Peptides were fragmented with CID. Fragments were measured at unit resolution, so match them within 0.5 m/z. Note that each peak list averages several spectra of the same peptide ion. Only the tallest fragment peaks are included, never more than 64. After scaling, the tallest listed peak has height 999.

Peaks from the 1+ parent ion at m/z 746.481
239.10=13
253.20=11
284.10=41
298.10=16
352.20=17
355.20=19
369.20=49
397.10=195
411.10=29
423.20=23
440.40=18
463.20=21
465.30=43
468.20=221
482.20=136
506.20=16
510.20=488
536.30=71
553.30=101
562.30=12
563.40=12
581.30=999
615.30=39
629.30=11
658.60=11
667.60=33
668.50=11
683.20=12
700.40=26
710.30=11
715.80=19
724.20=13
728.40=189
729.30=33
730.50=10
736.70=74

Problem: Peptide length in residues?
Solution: Its length is 7 residues.

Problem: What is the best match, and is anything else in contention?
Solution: ALVLIAF
Est. probability: 99%
Could also be: none close

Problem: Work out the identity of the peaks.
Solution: 463.20 is y4 | 397.10 is b4 | 510.20 is b5 +I | 581.30 is b6 +A | 482.20 is a5 | 553.30 is a6 | 728.40 is p-H2O

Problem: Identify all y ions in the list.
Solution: y4.